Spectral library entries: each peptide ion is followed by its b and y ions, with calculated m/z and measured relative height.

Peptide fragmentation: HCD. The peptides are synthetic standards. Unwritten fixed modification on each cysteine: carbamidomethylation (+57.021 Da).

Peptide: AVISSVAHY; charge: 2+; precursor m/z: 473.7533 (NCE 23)
171.113 47 b2
182.081 18 y1
284.197 13 b3
319.140 8 y2
371.229 10 b4
383.216 5 b8++
388.701 43 y7++
390.177 6 y3
438.235 3 y8++
489.246 6 y4
576.278 38 y5
663.310 81 y6
765.425 3 b8
776.394 100 y7
875.462 1 y8

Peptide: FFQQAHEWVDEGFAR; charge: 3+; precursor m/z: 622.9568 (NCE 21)
175.119 1 y1
246.156 1 y2
290.148 1 y5++
295.144 14 b2
347.661 2 y6++
380.182 1 b6++
393.224 1 y3
397.196 2 y7++
423.203 3 b3
444.704 2 b7++
450.246 8 y4
490.235 1 y8++
537.743 7 b8++
551.261 1 b4
554.757 1 y9++
579.289 7 y5
587.277 6 b9++
622.298 1 b5
623.286 100 y10++
644.791 5 b10++
658.805 6 y11++
694.315 20 y6
709.312 2 b11++
722.834 11 y12++
737.823 1 b12++
759.357 1 b6
786.863 42 y13++
793.384 6 y7
811.357 1 b13++
846.876 1 b14++
860.397 12 y14++
888.400 1 b7
979.463 2 y8
1074.479 3 b8
1108.506 1 y9
1173.548 1 b9
1245.565 1 y10
1288.575 1 b10

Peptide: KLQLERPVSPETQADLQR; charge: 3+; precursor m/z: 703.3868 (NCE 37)
175.119 48 y1
242.186 15 b2
266.148 1 y4++
303.178 9 y2
365.696 1 y6++
370.245 8 b3
384.740 5 b6++
416.262 100 y3
433.266 2 b7++
482.801 2 b8++
483.329 3 b4
526.317 5 b9++
529.267 8 y9++
531.289 17 y4
572.783 2 y10++
574.843 1 b10++
602.326 31 y5
639.364 6 b11++
670.844 3 y12++
689.888 3 b12++
730.384 18 y6
748.894 21 y13++
753.917 1 b13++
768.473 5 b6
813.416 19 y14++
831.432 42 y7
846.949 3 b15++
869.958 46 y15++
933.987 96 y16++
960.474 13 y8
964.594 3 b8
990.529 79 y17++
1051.626 5 b9
1057.527 24 y9
1144.559 13 y10
1243.628 2 y11
1277.721 3 b11
1340.680 25 y12
1378.769 1 b12
1692.891 2 b15

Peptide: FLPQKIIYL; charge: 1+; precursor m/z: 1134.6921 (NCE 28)
261.160 8 b2
486.271 12 b4
614.366 20 b5
649.428 16 y5
727.450 100 b6
840.534 50 b7
874.540 45 y7
1003.598 16 b8

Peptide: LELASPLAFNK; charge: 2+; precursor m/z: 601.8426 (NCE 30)
147.113 14 y1
243.134 100 b2
261.156 11 y2
345.203 4 y6++
356.218 24 b3
388.719 5 y7++
408.224 9 y3
424.237 1 y8++
427.255 6 b4
479.261 10 y4
480.779 3 y9++
514.287 4 b5
545.301 5 y10++
592.345 5 y5
611.340 2 b6
689.398 43 y6
776.430 39 y7
847.467 44 y8
942.529 3 b9
960.551 49 y9
1089.594 8 y10

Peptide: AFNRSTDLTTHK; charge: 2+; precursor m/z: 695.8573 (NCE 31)
147.113 35 y1
219.113 5 b2
284.172 74 y2
385.219 29 y3
396.685 3 b7++
453.227 4 b8++
486.267 12 y4
489.257 9 b4
503.751 3 b9++
529.783 2 y9++
576.289 6 b5
586.805 9 y10++
599.351 45 y5
622.805 40 b11++
660.339 3 y11++
677.337 6 b6
714.378 4 y6
792.363 100 b7
902.458 9 y8
905.448 25 b8
1006.495 34 b9
1107.543 90 b10
1172.602 2 y10
1244.602 26 b11